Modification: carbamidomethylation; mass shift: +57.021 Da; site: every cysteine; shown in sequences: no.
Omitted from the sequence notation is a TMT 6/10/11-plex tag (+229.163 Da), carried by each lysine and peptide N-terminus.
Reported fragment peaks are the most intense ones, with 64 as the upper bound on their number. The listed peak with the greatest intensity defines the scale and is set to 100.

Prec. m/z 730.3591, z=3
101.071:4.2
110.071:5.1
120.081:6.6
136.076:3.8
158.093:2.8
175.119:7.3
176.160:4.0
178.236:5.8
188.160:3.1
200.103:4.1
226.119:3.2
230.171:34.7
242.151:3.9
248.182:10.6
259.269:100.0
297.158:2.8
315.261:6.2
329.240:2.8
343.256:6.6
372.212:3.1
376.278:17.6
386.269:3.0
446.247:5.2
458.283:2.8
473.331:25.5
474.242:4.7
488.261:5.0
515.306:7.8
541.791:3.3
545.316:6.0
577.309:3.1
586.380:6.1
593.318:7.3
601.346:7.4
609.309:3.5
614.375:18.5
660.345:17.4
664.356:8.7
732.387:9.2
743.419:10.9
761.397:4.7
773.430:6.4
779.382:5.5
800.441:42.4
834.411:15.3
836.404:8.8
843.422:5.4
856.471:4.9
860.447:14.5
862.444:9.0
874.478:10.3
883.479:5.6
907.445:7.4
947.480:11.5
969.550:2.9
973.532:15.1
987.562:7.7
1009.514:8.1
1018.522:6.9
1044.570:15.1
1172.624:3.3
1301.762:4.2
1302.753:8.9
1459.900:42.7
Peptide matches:
  SEFAN[Deamidated]GACLFTSNSNAIR	90%
PTMs: deamidation on N5 | Formula: C90[13C]4H146N25[15N]O32S | Calculated monoisotopic mass: 2188.0422 Da | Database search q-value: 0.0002 | Protein: Malonate-semialdehyde dehydrogenase (iolA, P42412) | Location: 406-423 | Neutral mass: 2188.055 Da
Peak assignments: 230.17 (cleaved tag); 862.44 (y8); 836.40 (b6); 664.36 (b4); 1009.51 (y9); 907.45 (b7); 175.12 (y1); 593.32 (b3); 120.08 (F immonium); 779.38 (b5); 446.25 (b2); 761.40 (y7); 158.09 (y1-NH3)

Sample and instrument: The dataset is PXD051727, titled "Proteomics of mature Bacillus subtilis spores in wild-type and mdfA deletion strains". Sample origin: Bacillus subtilis PY79. Sample conditions: strain: PY79; material: mature spores; extract: high pH reversed-phase peptide fraction; fraction: 4. Digestion protease: trypsin. The instrument in this experiment was Orbitrap Fusion.